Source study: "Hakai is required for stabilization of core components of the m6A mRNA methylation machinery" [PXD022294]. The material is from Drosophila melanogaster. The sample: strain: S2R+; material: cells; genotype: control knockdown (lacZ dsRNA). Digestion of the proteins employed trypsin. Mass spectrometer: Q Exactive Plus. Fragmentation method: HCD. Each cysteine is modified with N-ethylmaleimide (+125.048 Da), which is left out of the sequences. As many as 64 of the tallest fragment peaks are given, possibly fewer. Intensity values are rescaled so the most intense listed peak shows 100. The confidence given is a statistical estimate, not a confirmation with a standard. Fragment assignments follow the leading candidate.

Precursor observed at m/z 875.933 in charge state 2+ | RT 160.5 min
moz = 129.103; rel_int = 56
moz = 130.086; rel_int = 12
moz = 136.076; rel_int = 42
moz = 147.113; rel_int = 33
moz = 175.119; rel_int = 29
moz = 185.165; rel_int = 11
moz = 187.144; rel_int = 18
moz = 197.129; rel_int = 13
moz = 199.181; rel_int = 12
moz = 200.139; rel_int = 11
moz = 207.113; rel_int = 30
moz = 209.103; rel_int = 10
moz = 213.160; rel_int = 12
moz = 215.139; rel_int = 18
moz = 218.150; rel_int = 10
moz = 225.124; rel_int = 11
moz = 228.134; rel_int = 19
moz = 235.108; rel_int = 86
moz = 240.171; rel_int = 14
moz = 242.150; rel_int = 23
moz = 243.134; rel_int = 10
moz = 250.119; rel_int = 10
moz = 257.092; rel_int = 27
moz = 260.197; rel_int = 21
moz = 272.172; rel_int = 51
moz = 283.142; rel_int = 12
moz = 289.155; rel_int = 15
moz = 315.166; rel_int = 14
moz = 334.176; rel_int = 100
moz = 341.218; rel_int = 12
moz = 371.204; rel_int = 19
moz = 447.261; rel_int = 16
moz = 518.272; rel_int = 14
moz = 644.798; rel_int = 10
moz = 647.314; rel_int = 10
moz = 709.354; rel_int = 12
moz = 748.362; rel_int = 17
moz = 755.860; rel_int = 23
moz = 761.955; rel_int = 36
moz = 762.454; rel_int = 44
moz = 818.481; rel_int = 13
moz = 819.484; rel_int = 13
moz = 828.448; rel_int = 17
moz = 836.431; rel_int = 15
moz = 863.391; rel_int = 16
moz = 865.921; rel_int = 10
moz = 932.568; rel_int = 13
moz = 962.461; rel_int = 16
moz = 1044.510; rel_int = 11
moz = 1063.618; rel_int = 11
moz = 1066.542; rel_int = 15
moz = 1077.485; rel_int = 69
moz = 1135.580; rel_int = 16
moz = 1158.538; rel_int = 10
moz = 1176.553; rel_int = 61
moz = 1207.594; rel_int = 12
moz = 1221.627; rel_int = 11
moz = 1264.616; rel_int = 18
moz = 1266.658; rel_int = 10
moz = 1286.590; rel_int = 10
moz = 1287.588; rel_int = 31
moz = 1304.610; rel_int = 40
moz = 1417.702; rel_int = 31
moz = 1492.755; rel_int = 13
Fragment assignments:
- y_1-H2O+, 129.103
- y_1-NH3+, 130.086
- y_1+, 147.113
- internal VL-CO, 185.165
- internal QV-CO, 200.139
- a_2+, 207.113
- internal VL, 213.160
- internal QV, 228.134
- b_2+, 235.108
- internal LQ, 242.150
- b_3+, 334.176
- internal VLQ, 341.218
- y_3+, 371.204
- b_4+, 447.261
- y_4+, 518.272
- y_5+, 647.314
- y_12++, 709.354
- y_6+, 748.362
- y_7+, 863.391
- y_8+, 962.461
- y_9+, 1077.485
- y_10-H2O+, 1158.538
- y_10+, 1176.553
- y_11-H2O+, 1286.590
- y_11-NH3+, 1287.588
- y_11+, 1304.610
- y_12+, 1417.702
Match: SFVLQVDVDTEFHSK - firm
PTMs: none | Chemical formula: C79H119N19O26 | Monoisotopic mass: 1749.8574 Da | Protein match: Drosophila dodeca-satellite protein 1 (Dp1, Q9U982) | Location: 1073-1087 | Taxon: Drosophila melanogaster | Measured neutral mass: 1749.851 Da